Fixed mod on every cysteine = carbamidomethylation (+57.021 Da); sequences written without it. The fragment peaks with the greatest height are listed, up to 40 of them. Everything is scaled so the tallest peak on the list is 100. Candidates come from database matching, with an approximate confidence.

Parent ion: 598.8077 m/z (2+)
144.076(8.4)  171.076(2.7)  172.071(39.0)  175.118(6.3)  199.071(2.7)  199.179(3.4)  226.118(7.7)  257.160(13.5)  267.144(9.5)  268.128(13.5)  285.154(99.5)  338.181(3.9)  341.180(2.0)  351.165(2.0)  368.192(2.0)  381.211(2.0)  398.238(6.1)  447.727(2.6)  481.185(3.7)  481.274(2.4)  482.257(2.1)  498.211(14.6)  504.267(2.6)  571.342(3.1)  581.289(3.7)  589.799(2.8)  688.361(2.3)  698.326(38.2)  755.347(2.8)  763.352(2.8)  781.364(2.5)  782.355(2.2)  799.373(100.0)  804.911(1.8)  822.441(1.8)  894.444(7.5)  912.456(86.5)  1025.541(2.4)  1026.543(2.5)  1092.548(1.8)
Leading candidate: NGLLTTVCYR
Probability: 99%
Molecular formula: C51H85N15O16S
Calculated mass: 1195.6019 Da
Mass error: -0.9 ppm
Intensity explained: 91%
Bonds covered: 7 of 9
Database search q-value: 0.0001
Neutral mass: 1195.601 Da
Residues whose order the peaks leave open: N1-G2, T6-V7
Assignments: 799.373 (y6); 285.154 (b3); 912.456 (y7); 172.071 (b2); 698.326 (y5); 498.211 (y3); 257.160 (a3); 268.128 (b3-NH3); 267.144 (b3-H2O); 144.076 (a2); 894.444 (y7-H2O); 175.118 (y1); 398.238 (b4); 338.181 (y2); 481.185 (y3-NH3); 589.799 (precursor-H2O++); 504.267 (y8-H2O++); 447.727 (y7-H2O++); 781.364 (y6-H2O); 1026.543 (y8 isotope); 1025.541 (y8); 481.274 (b5-H2O); 482.257 (b5-NH3); 381.211 (b4-NH3)

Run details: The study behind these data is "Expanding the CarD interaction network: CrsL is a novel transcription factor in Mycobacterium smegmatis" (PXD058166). The origin of the sample is Mycolicibacterium smegmatis. Conditions of this sample: material: cells; genotype: ApeB-FLAG; treatment: anhydrotetracycline induction; dose: 10 ng/mL anhydrotetracycline; time: stationary phase (24 h); medium: Middlebrook 7H9 with 0.2% glycerol and 0.05% Tween 80; extract: anti-FLAG immunoprecipitation eluate. The peptides result from digestion with trypsin. Mass spectrometer: Orbitrap Fusion Lumos. Fragmentation method: HCD.